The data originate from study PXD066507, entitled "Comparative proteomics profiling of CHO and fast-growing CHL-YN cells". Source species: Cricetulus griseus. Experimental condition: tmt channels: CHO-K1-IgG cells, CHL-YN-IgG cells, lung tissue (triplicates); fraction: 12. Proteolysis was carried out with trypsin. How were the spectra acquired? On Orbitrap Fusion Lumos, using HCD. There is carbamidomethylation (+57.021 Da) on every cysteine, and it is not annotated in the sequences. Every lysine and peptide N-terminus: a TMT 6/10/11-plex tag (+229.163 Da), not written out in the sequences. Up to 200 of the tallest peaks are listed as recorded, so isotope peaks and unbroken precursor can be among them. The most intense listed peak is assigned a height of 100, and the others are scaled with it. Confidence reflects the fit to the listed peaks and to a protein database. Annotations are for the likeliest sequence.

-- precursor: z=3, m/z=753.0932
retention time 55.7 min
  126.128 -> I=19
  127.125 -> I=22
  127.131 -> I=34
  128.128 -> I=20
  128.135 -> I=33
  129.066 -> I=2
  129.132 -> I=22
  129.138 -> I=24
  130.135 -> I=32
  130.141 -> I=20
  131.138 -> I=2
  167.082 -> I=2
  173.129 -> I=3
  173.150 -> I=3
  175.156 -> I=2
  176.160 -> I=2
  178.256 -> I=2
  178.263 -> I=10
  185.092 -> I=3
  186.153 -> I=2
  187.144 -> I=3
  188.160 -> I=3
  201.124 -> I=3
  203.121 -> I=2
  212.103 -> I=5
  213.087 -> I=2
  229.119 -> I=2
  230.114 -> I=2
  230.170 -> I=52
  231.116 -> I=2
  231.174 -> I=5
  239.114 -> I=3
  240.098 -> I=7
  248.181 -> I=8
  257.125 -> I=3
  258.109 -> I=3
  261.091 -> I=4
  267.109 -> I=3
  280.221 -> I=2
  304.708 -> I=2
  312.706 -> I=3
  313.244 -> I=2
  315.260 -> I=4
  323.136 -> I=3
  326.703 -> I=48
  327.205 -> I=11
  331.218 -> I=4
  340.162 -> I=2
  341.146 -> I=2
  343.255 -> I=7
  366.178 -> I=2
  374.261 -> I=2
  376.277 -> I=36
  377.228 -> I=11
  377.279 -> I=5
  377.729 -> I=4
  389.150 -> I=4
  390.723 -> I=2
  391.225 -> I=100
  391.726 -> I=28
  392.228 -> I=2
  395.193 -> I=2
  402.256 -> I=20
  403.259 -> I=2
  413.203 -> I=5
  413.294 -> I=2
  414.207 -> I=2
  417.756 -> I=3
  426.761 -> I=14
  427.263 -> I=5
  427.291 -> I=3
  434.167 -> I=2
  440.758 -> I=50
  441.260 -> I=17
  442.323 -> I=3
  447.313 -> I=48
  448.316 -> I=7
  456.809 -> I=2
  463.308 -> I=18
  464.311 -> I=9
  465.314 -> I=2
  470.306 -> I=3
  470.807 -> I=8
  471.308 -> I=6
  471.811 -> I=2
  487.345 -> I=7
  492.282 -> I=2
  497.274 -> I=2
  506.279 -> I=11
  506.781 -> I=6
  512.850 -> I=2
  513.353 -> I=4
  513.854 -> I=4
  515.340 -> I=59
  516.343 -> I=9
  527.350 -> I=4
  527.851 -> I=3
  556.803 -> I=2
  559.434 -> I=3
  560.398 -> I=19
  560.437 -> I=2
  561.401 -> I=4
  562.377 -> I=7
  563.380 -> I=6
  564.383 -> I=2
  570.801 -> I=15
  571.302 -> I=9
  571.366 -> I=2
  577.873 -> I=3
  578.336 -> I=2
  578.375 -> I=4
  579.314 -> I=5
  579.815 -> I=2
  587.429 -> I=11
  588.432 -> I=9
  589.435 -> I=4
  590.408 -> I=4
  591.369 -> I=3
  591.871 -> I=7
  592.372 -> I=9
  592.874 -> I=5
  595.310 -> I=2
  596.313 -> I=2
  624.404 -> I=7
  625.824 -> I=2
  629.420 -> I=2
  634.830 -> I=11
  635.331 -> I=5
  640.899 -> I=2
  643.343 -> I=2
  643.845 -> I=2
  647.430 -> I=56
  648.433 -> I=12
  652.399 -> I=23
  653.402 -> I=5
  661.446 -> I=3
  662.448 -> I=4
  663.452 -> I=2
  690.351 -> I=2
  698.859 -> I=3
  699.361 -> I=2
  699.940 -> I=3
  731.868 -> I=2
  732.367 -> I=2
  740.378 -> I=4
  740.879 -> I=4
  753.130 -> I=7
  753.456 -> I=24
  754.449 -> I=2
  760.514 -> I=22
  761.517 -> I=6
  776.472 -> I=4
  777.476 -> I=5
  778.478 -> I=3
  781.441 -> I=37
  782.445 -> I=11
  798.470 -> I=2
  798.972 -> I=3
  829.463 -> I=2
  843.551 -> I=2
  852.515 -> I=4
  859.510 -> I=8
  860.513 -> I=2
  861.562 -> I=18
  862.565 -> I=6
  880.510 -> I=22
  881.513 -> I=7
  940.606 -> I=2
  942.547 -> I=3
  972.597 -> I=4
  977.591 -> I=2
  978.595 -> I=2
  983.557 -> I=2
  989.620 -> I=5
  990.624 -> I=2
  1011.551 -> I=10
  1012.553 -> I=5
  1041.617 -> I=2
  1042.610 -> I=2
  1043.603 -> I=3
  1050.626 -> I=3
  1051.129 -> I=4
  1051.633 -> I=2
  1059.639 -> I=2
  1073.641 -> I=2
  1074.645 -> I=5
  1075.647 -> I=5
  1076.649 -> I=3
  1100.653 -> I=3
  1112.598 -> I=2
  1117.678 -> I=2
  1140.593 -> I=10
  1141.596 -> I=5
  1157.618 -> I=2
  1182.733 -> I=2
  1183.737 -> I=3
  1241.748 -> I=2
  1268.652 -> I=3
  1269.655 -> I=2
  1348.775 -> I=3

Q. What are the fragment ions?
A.
- 126.13: reporter
- 127.13: reporter
- 127.13: reporter
- 128.13: reporter
- 128.14: reporter
- 129.13: reporter
- 129.14: reporter
- 130.14: reporter
- 130.14: reporter
- 131.14: reporter
- 173.13: int. IS-28
- 201.12: int. IS
- 203.12: int. VM-28
- 212.10: int. QT-18
- 229.12: int. EV
- 230.11: int. QT
- 230.17: intact tag
- 231.12: int. VM
- 231.17: intact tag iso1
- 239.11: int. HE-28
- 240.10: int. EQ-18
- 257.13: int. QQ
- 258.11: int. EQ
- 261.09: int. ME
- 267.11: int. HE
- 326.70: b4(2+)
- 327.21: b4(2+) iso1
- 331.22: b1
- 366.18: int. HEV
- 374.26: a2
- 376.28: y1
- 377.28: y1 iso1
- 389.15: int. MEQ
- 391.23: b5(2+)
- 391.73: b5(2+) iso1
- 392.23: b5(2+) iso2
- 402.26: b2
- 403.26: b2 iso1
- 440.76: b6(2+)
- 441.26: b6(2+) iso1
- 447.31: y2
- 448.32: y2 iso1
- 487.35: a3
- 497.27: b7-18(2+)
- 506.28: b7(2+)
- 506.78: b7(2+) iso1
- 515.34: b3
- 516.34: b3 iso1
- 560.40: y3
- 561.40: y3 iso1
- 570.80: b8(2+)
- 571.30: b8(2+) iso1
- 624.40: a4
- 625.82: b9-18(2+)
- 629.42: y4-18
- 634.83: b9(2+)
- 635.33: b9(2+) iso1
- 647.43: y4
- 648.43: y4 iso1
- 652.40: b4
- 653.40: b4 iso1
- 690.35: b10-17(2+)
- 698.86: b10(2+)
- 699.36: b10(2+) iso1
- 740.38: b11-18(2+)
- 740.88: b11-18(2+) iso1
- 760.51: y5
- 761.52: y5 iso1
- 781.44: b5
- 782.45: b5 iso1
- 843.55: y6-18
- 852.52: a6
- 861.56: y6
- 862.57: y6 iso1
- 880.51: b6
- 881.51: b6 iso1
- 972.60: y7-17
- 983.56: a7
- 989.62: y7
- 990.62: y7 iso1
- 1011.55: b7
- 1012.55: b7 iso1
- 1100.65: y8-17
- 1112.60: a8
- 1117.68: y8
- 1140.59: b8
- 1141.60: b8 iso1
- 1268.65: b9
- 1269.66: b9 iso1

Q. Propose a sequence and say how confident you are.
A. {"TAIHEVMEQQTISIAK": "99%"}
Probably co-isolated: KPPASLEPSLDVVSK [z=3] - y2 463.31, y3 562.38, y4 661.45, y5 776.47, y8 1073.64